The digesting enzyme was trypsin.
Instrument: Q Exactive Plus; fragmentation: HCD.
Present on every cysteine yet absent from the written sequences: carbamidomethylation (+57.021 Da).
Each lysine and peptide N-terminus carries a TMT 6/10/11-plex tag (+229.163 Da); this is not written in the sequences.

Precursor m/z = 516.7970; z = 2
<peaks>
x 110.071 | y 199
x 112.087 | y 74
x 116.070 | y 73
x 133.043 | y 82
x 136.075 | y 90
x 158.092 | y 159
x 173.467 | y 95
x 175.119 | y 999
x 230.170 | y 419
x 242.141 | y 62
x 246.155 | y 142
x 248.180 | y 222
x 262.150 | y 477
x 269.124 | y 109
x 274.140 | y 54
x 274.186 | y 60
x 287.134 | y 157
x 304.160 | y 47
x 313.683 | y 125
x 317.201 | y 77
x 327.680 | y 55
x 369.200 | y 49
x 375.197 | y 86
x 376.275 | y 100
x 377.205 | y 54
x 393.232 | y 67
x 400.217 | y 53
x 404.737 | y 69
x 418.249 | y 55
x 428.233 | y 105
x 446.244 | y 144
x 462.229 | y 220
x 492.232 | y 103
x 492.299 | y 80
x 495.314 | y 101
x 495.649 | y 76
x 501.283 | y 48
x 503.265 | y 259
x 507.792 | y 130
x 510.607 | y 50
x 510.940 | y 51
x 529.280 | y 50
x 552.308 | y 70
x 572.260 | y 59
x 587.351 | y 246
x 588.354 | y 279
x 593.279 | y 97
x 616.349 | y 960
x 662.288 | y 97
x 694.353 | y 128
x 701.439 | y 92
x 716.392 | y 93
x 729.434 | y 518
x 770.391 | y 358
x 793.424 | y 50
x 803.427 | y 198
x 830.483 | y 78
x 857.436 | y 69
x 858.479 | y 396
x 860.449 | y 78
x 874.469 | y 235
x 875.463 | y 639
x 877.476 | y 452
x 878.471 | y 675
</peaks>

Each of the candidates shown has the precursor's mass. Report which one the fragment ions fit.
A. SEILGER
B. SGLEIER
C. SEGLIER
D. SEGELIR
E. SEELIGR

C, SEGLIER.

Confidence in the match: very strong
Peak assignments: 112.087 [immonium R-NH3]; 158.092 [y1-NH3]; 175.119 [y1]; 230.170 [cleaved tag]; 287.134 [y2-NH3]; 304.160 [y2]; 317.201 [b1]; 400.217 [y3-NH3]; 418.249 [a2]; 428.233 [b2-H2O]; 446.244 [b2]; 503.265 [b3]; 507.792 [precursor-H2O++]; 587.351 [y5]; 588.354 [a4]; 616.349 [b4]; 701.439 [a5]; 716.392 [y6]; 729.434 [b5]; 830.483 [a6]; 858.479 [b6]